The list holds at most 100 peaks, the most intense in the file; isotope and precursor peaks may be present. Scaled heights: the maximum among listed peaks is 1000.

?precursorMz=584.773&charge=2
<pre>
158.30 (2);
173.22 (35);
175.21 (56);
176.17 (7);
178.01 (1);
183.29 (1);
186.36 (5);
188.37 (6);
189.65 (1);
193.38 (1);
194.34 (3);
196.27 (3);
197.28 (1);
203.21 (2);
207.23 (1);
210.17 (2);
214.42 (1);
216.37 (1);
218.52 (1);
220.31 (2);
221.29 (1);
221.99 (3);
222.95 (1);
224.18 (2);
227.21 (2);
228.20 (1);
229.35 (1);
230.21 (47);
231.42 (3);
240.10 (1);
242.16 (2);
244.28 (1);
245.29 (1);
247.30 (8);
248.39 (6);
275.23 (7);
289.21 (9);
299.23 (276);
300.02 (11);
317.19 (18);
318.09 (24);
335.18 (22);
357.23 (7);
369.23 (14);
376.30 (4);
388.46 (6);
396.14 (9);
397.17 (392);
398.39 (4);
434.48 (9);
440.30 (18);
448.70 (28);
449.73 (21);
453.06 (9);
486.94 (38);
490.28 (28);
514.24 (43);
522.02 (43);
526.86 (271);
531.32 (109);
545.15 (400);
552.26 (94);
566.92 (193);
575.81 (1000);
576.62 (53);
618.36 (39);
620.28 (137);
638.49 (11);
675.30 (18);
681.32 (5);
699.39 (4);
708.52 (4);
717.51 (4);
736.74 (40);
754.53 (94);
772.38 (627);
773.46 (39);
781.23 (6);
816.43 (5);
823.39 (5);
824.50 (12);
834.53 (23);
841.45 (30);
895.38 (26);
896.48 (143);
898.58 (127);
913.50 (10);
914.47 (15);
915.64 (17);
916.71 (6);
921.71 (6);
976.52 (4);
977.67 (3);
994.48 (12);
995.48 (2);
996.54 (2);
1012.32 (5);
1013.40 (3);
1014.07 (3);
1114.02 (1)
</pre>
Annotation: 175.21 is y1, 335.18 is y2, 531.32 is y4, 618.36 is y5, 772.38 is y7, 397.17 is b1, 834.53 is b6, 318.09 is y2-NH3, 514.24 is y4-NH3, 754.53 is y7-H2O, 620.28 is b4-H2O, 896.48 is b7-H3PO4, 575.81 is p-H2O 2+, 773.46 is y7 13C
Candidate sequences:
- [TMT6plex]-S[Phospho]PGSPVC[Carbamidomethyl]R | near certain
Bonds covered: 5 of 7; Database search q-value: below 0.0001; Source protein: Glucocorticoid-induced transcript 1 protein (GLCCI1, Q86VQ1); Observed mass: 1167.531 Da; Order not fixed by the main ion series: P2-G3, P5-V6

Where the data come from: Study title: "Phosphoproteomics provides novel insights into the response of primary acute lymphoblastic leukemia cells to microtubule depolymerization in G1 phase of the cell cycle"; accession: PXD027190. Sample species: Homo sapiens. RIPA lysis, FASP trypsin/LysC digestion, TMT10-plex labelling, TiO2 and Fe-NTA phosphopeptide enrichment, basic pH RP fractionation into 18 super-fractions, nanoLC C18, Orbitrap Fusion Lumos SPS-MS3. Conditions of this sample: strain: ALL-5 primary acute lymphoblastic leukemia cells; material: cells (G1 phase, elutriated); health: acute lymphoblastic leukemia; medium: Iscove's Modified Dulbecco's Medium with supplements; extract: phosphopeptide enriched (TiO2 and Fe-NTA). Protease: trypsin. Which instrument? Orbitrap Fusion Lumos. Fragments were measured at unit resolution, so match them within 0.5 m/z.